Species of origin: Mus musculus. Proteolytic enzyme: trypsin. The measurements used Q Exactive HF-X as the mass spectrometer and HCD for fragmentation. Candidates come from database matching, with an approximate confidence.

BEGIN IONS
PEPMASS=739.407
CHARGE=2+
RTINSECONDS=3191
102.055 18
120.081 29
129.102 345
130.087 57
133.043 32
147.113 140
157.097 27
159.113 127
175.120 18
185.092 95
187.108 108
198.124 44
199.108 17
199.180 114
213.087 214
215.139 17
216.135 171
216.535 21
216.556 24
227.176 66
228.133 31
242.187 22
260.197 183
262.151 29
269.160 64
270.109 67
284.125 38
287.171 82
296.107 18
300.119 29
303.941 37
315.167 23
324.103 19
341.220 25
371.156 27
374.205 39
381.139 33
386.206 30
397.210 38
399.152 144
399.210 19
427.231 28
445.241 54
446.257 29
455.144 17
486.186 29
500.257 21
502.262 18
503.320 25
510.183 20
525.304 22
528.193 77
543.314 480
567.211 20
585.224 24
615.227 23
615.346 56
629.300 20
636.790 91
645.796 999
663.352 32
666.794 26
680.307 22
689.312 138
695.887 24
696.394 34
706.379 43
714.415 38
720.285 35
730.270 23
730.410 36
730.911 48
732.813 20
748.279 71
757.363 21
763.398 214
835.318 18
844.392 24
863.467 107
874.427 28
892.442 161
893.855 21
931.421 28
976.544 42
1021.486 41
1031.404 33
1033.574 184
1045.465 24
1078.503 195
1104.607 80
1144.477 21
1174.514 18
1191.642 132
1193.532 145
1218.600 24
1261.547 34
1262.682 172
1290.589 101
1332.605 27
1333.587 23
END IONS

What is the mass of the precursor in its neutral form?
1476.799 Da, from (m/z − 1.00728) × 2.

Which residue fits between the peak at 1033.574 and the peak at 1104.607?
The gap comes to 71.033. The residue that fits is alanine (A), residue mass 71.037.

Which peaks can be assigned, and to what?
y1 +K 147.11, y2 +L 260.20, y5 +GSV 503.32, y6 +C[Carbamidomethyl] 663.35, y8 +VT 863.47, y9 +L 976.54, y10 +G 1033.57, y11 +A 1104.61, y12 +S 1191.64, y13 +A 1262.68, y14^2 +K 695.89, b2 +SK 216.14, b3 +A 287.17, b4 +S 374.21, b5 +A 445.24, b6 +G 502.26, b7 +L 615.35, b8 +V 714.42, y1-18 129.10, y1-17 130.09, y2-18 242.19, b2-18 198.12, b2-17 199.11, b3-18 269.16, b5-18 427.23, int. AGLV 341.22, immonium C(cam) 133.04, y14^2 isotope 696.39

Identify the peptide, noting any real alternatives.
SKASAGLVTC[Carbamidomethyl]GSVLK
Chance of being right: 99%

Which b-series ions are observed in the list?
b2, b3, b4, b5, b6, b7 and b8.

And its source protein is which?
Stromal cell-derived factor 2-like protein 1 (Sdf2l1, Q9ESP1), residues 29 to 43.